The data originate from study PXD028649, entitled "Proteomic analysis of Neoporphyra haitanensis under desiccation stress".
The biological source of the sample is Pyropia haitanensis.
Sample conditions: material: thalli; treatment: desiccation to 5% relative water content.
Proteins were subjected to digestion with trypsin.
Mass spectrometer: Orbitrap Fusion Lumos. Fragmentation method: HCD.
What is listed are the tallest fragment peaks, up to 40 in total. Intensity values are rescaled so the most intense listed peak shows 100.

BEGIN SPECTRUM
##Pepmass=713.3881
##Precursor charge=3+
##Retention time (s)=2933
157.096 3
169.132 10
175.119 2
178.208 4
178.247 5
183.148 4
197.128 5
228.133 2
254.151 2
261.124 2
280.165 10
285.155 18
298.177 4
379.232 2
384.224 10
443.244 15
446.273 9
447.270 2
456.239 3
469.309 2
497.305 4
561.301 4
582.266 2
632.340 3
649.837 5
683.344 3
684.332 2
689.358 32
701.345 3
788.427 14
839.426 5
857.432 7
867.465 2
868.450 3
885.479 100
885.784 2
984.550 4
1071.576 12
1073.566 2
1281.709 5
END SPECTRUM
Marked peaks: 157.10 b2 | 169.13 int. VP-CO | 175.12 y1 | 197.13 int. VP | 228.13 int. VQ | 254.15 int. PVG | 280.17 int. SPI-H2O | 285.16 b3 | 298.18 int. SPI | 384.22 b4 | 443.24 y9(2+) | 446.27 y4 | 497.31 b5 | 561.30 y5 | 632.34 y6 | 689.36 y7 | 788.43 y8 | 839.43 b9-H2O | 857.43 b9 | 867.47 y9-H2O | 868.45 y9-NH3 | 885.48 y9 | 984.55 y10 | 1071.58 y11 | 1281.71 y13
Suggested sequence: GVQVLDTGSPISVPVGADTLGR
Assignment confidence: confident, 99%
Precursor mass error: +2.1 ppm
Bond coverage: 14 of 21
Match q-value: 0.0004
Observed mass: 2137.142 Da
Residues the ladder does not order: G1-V2, D6-S9, P10-I11, T19-G21